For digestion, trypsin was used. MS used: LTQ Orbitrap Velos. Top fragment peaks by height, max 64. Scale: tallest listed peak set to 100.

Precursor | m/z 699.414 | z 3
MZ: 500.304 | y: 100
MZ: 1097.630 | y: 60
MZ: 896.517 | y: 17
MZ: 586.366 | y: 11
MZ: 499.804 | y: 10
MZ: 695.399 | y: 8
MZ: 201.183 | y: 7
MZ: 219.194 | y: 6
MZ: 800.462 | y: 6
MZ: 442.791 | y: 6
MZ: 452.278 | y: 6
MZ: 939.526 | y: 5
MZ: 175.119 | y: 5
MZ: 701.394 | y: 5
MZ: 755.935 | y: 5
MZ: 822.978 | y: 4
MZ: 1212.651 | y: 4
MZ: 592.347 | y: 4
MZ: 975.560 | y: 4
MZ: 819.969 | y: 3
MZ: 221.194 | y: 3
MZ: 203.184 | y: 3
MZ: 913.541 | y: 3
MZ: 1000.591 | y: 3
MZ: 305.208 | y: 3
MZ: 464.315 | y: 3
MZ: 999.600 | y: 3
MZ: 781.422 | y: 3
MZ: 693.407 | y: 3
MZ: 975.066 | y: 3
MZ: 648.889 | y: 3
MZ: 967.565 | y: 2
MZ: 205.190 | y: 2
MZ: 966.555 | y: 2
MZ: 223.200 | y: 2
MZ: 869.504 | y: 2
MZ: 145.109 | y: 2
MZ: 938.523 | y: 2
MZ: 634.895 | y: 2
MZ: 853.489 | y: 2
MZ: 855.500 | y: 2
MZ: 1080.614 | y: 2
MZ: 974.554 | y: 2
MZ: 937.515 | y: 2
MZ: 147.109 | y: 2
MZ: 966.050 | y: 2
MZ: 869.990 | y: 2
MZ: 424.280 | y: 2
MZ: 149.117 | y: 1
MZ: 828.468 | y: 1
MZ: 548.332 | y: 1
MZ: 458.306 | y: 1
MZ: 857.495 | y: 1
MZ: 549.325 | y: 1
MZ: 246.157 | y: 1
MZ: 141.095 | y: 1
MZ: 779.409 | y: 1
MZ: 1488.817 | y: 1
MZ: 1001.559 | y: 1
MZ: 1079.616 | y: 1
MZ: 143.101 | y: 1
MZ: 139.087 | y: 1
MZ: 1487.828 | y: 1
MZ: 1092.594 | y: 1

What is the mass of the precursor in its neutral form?
First m/z − 1.00728, then × 3: 2095.220 Da.

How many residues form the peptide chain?
13 residues in total.

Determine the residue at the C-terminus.
Residue: arginine (R).

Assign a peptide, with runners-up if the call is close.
{"(itraq8)-FK(itraq8)DPSIVDQVLAR": 0.99}

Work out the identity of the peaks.
mz,ion
175.12,y1
246.16,y2
424.28,a1
442.79,b2++
452.28,b1
458.31,y4
500.30,b3++
548.33,int(K(itraq8)D)
549.33,y10++
586.37,y5
592.35,b5++
648.89,b6++
693.41,precursor-H2O+++
701.39,y6
755.94,b8++
800.46,y7
819.97,b9++
822.98,y12++
869.50,b10++
896.52,y8-NH3
913.54,y8
999.60,b3
1000.59,y9
1079.62,b4-NH3
1080.61,y10-NH3
1097.63,y10
1212.65,y11

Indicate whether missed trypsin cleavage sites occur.
1; cleavage was missed after K2.